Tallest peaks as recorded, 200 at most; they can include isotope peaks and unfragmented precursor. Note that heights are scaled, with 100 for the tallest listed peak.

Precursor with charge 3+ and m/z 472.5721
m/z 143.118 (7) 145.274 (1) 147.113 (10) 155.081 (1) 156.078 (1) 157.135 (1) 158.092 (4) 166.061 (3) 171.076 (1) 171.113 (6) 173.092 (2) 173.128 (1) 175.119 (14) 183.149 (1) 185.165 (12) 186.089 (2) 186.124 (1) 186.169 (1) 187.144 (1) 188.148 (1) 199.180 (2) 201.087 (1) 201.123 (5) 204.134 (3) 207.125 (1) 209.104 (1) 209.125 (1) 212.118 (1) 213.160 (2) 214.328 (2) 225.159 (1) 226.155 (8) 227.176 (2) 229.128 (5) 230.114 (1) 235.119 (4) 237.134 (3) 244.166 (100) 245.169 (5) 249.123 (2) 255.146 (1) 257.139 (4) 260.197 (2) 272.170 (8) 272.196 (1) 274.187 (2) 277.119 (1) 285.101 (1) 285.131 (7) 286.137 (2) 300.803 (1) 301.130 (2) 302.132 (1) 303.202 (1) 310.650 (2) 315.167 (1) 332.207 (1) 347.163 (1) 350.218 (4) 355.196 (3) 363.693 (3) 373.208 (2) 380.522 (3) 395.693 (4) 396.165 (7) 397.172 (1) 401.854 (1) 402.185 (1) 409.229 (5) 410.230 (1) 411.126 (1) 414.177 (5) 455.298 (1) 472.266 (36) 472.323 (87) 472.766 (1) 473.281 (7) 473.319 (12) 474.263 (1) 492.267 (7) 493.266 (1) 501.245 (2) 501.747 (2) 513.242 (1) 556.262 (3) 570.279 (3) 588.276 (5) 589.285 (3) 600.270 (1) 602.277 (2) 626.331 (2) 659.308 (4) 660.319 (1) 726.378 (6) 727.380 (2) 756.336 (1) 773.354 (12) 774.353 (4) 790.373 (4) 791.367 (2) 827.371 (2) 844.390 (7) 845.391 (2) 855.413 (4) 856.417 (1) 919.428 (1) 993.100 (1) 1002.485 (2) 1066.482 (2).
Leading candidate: LVHFEPHM[+15.9949]HPR (high, 99%)
Modified residues: oxidation on M8
Chemical formula: C64H94N20O15S
Theoretical neutral mass: 1414.6928 Da
Precursor error: +1.2 ppm
Explained intensity: 24%
Bonds covered: 9 of 10
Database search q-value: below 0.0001
Precursor neutral mass: 1414.694 Da
Residues the ladder does not order: L1-V2
Identified fragments: 175.119 is y1, 272.170 is y2, 409.229 is y3, 556.262 is y4, 347.163 is y5++, 790.373 is y6, 395.693 is y6++, 919.428 is y7, 1066.482 is y8, 602.277 is y9++, 401.854 is y9+++, 213.160 is b2, 350.218 is b3, 626.331 is b5, 158.092 is y1-NH3, 255.146 is y2-NH3, 492.267 is y4-CH4SO, 315.167 is y5-CH4SO++, 726.378 is y6-CH4SO, 773.354 is y6-NH3, 363.693 is y6-CH4SO++, 1002.485 is y8-CH4SO, 570.279 is y9-CH4SO++, 332.207 is b3-H2O, 185.165 is a2, 396.165 is internal HFE-H2O, 414.177 is internal HFE, 513.242 is internal VHFE, 186.169 is a2 isotope, 397.172 is internal HFE-H2O isotope, 402.185 is y9+++ isotope, 410.230 is y3 isotope, 493.266 is y4-CH4SO isotope, 727.380 is y6-CH4SO isotope, 774.353 is y6-NH3 isotope

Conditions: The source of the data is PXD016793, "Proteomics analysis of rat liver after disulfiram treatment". The sample comes from Rattus norvegicus. The study asks how long-term dietary disulfiram changes the liver proteome in relation to its anti-obesity effects. Male Sprague-Dawley rats were fed standard diet alone or supplemented with a low or high dose of disulfiram for 12 weeks (8 per group). Livers were analysed by label-free proteomics. Experimental condition: strain: Sprague-Dawley; material: liver; treatment: disulfiram; dose: 100 mg/kg body weight; medium: standard diet; time: 12 weeks. The sample was digested using trypsin. For these measurements the instrument was Q Exactive and fragmentation was done by HCD.